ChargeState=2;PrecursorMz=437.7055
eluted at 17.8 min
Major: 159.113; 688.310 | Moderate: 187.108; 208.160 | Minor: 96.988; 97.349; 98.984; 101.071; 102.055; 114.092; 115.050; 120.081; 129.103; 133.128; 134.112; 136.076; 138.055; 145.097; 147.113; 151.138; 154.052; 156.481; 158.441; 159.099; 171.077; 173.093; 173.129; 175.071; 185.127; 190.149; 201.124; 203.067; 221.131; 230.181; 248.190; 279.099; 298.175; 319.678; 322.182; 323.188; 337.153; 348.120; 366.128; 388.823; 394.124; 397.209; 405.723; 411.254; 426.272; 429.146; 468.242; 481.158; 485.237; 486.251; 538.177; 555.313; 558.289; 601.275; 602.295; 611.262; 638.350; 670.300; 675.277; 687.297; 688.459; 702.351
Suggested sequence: SVSDYDGK(+4.03)
Est. probability: 0.90
Modifications: a SILAC label on K8; Chemical formula: C36H51[2H]4N9O16; Calculated monoisotopic mass: 873.4018 Da; Cleavages seen: 6 of 7; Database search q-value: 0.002; Protein: Protein disulfide-isomerase (P4HB, P07237); Species: Homo sapiens; Observed mass: 873.396 Da; Order taken from the database: S1-V2
Fragment matches: 133.128 is y1-H2O | 134.112 is y1-NH3 | 136.076 is immonium Y | 151.138 is y1 | 159.113 is a2 | 175.071 is internal-SD-CO | 187.108 is b2 | 190.149 is y2-H2O | 203.067 is internal-SD | 208.160 is y2 | 279.099 is internal-DY | 323.188 is y3 | 348.120 is internal-SDY-H2O | 366.128 is internal-SDY | 394.124 is internal-DYD | 468.242 is y4-H2O | 481.158 is internal-SDYD | 486.251 is y4 | 601.275 is y5 | 670.300 is y6-H2O | 688.310 is y6

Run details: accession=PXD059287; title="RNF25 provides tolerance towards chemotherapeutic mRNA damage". Sample: Homo sapiens. The study asks how cells tolerate RNA damage caused by the chemotherapeutic nucleoside analogue azacytidine, and identifies RNF25 as a resistance factor and GCN1/GCN2 as mediators of the integrated stress response. Triple-SILAC-labelled HAP1 cells of different genotypes (control AAVS, RNF25, GCN1 or GCN2 knockout) were treated with cytidine or azacytidine for 4 hours. Labels were pooled, and ubiquitylome (diGly) and phosphoproteome enrichments were analysed. Peptides were produced with trypsin as the protease. For these measurements the instrument was Q Exactive Plus and fragmentation was done by HCD.